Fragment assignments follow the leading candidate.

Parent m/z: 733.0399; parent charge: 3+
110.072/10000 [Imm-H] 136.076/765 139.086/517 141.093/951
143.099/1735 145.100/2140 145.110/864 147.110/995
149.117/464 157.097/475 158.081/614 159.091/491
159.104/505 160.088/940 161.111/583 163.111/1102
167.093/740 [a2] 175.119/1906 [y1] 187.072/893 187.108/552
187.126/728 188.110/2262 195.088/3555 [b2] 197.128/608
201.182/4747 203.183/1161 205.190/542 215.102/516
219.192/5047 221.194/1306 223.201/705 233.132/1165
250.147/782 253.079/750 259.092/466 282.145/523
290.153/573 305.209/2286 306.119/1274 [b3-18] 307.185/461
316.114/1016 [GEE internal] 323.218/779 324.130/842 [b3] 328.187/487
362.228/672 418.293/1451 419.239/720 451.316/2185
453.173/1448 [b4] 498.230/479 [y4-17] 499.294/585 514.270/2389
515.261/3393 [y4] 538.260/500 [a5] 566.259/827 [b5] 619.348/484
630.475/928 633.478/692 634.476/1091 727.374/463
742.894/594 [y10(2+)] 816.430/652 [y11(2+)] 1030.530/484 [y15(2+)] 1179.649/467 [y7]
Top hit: HGEEIFGTFTMK(+304.21)PNER
Confidence: confident, 99%
Modified residues: an iTRAQ 8-plex tag on K12 | Formula: C90[13C]7H149N26[15N]O29S | Precursor error: +1.7 ppm | Bond coverage: 9 of 15 | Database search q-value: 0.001 | Organism: Penaeus vannamei

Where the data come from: Origin (species): Penaeus vannamei. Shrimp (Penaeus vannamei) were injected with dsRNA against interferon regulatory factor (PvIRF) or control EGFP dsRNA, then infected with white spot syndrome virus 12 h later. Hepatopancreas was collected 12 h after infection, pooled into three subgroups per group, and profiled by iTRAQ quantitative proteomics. Experimental condition: material: hepatopancreas; treatment: white spot syndrome virus infection; time: 12 h post infection. The sample was digested using trypsin. What were the spectra measured on? Q Exactive HF.